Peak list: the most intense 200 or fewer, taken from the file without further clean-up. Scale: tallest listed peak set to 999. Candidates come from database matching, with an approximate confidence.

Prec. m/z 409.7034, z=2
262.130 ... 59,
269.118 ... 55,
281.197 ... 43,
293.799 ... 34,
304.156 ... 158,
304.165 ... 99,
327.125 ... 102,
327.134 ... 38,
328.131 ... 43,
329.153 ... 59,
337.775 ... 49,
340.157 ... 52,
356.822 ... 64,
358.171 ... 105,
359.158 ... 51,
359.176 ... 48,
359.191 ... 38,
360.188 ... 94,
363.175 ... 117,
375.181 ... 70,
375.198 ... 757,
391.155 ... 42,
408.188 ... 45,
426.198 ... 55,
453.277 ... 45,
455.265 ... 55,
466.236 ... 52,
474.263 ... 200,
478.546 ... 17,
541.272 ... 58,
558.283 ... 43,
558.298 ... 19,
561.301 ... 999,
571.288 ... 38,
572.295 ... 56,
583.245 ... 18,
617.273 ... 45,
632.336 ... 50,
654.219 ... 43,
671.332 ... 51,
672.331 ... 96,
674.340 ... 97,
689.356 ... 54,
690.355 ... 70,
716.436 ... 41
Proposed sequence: EQSVAER [0.99]
Mods: none
Bond coverage: 5 of 6
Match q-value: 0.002
From protein: Methyl-accepting chemotaxis protein (CCNA_01465, A0A0H3C800)
Residues: 203-209
Organism: Caulobacter vibrioides
Measured neutral mass: 817.392 Da
Interpreted peaks:
561.301,y5
375.198,y3
474.263,y4
358.171,y3-NH3
304.165,y2
672.331,y6-NH3
426.198,b4-H2O
689.356,y6
359.176,y3-NH3 isotope
327.134,b3-H2O

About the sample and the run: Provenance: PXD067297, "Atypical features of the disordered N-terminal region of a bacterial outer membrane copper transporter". The sample analysed here came from Caulobacter vibrioides NA1000. Experimental condition: strain: NA1000; medium: PYE. Digestion of the proteins employed trypsin. MS/MS acquired on timsTOF Pro.